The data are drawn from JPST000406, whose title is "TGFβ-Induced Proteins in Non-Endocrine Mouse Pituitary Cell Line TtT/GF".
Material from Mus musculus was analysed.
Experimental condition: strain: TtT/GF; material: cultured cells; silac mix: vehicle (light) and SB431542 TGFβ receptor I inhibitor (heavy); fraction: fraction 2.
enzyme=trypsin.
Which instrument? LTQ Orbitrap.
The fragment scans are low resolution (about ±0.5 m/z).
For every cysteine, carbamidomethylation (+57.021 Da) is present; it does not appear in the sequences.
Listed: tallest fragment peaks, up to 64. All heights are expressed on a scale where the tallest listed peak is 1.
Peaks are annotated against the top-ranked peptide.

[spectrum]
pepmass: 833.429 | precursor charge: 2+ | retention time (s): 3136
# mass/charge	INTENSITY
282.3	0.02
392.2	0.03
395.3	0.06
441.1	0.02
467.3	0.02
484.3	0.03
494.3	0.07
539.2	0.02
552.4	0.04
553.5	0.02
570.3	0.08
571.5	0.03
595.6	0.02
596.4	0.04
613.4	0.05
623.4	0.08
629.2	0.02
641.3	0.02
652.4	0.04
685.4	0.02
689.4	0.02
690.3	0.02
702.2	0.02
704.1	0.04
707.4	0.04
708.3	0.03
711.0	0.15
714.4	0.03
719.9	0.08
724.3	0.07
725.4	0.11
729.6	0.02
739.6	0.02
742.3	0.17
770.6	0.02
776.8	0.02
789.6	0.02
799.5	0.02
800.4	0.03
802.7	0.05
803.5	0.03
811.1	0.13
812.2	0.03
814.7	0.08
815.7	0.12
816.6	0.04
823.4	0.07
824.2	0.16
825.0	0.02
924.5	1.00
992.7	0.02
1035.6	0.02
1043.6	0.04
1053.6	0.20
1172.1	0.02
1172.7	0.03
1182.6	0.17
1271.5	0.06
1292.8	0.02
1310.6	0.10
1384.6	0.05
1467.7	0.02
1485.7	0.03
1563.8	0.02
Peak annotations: 924.5 y8 | 1053.6 y9 | 742.3 b6 | 1182.6 y10 | 824.2 precursor-H2O^2 | 711.0 y12-H2O^2 | 725.4 b6-NH3 | 1310.6 y11 | 719.9 y12^2 | 623.4 y5 | 724.3 b6-H2O | 494.3 y4 | 1271.5 b11 | 395.3 y3 | 1384.6 b12 | 613.4 b5 | 596.4 b5-NH3 | 1043.6 b9 | 714.4 a6 | 1485.7 b13 | 484.3 b4 | 282.3 y2 | 1035.6 y9-H2O | 1467.7 b13-H2O | 467.3 b4-NH3
Matches:
#1 INQQEEPGFEVITR[+6.0201] (0.99)
Molecular formula: C66[13C]6H114N20O25
Calculated mass: 1664.8465 Da
Intensity explained: 68%
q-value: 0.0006
Source protein: TBC1 domain family member 15 (Tbc1d15, Q9CXF4)
Location: 272-285
Species: Mus musculus
Observed mass: 1664.843 Da
Residues whose order the peaks leave open: I1-N2, P7-F9